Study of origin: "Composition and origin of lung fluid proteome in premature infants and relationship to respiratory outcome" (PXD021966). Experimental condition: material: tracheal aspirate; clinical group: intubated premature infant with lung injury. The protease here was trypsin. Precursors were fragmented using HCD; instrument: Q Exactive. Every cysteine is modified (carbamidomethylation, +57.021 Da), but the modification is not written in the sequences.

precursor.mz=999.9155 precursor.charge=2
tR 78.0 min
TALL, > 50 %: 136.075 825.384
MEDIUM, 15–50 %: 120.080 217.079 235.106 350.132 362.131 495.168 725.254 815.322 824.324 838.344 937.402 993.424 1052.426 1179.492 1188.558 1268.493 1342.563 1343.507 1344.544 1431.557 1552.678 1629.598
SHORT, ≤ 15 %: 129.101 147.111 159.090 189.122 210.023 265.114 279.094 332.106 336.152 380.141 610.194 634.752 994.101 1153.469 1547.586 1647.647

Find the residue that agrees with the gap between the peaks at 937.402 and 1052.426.
The observed gap, 115.024, agrees with the residue mass of aspartate (D), 115.027.

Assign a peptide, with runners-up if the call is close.
GNDDHWIVDTDYDTYAV, 0.99

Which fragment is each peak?
  136.08 imm. Y
  159.09 imm. W
  189.12 y2+
  217.08 int. DT
  235.11 int. YA
  265.11 int. TY
  279.09 int. DY
  332.11 int. DTD
  336.15 int. TYA
  362.13 int. TDY-H2O
  380.14 int. TDY
  495.17 int. DTDY
  634.75 b11++
  725.25 b6+
  815.32 b14-H2O++
  824.32 b14++
  838.34 b7+
  937.40 b8+
  1052.43 b9+
  1153.47 b10+
  1268.49 b11+
  1431.56 b12+
  1629.60 b14-H2O+
  1647.65 b14+

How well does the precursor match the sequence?
By calculation the m/z is 999.9212, which means an error of -5.7 ppm.

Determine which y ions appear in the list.
y2.

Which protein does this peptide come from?
Retinol-binding protein 4 (RBP4, P02753), residues 118 to 134.

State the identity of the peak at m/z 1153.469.
Ion b10+ is the peak at m/z 1153.469: the first 10 residues (GNDDHWIVDT), charge 1+.